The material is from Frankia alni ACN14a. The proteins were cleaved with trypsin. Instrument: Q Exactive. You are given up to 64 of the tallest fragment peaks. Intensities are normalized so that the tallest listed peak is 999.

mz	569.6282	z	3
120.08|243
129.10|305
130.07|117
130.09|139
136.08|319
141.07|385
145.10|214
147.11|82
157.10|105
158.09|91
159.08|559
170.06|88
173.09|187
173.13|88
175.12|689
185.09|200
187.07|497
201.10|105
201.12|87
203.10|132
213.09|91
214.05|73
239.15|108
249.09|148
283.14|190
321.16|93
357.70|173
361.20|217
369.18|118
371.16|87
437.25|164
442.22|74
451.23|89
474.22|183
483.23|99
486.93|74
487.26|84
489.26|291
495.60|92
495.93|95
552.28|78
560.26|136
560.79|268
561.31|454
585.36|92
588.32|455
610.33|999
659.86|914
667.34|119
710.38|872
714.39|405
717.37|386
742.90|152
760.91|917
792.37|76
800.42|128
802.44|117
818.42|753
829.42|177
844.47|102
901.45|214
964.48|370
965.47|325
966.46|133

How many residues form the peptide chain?
Its length is 15 residues.

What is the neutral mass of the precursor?
1705.863 Da; that is (m/z − 1.00728) times 3.

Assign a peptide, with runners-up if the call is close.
{"GETTVVRPAETEVYR": "99%"}

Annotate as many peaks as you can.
{"immonium Y": 136.08, "y1-NH3+": 158.09, "a2+": 159.08, "int. TV-CO": 173.13, "y1+": 175.12, "int. TT-H2O": 185.09, "b2+": 187.07, "int. TV": 201.12, "int. TT": 203.10, "y2-NH3+": 321.16, "b4-H2O+": 371.16, "y3+": 437.25, "y8-NH3++": 474.22, "y9-NH3++": 552.28, "y9++": 560.79, "y10++": 610.33, "y11++": 659.86, "y5+": 667.34, "y12++": 710.38, "y13++": 760.91, "y8+": 964.48}
Probably co-isolated: ATM[Oxidation]TEVQWR, charge 2, m/z 569.27; its peaks: b2+ 173.09, y2+ 361.20, y3+ 489.26, y4+ 588.32, y5+ 717.37, y6+ 818.42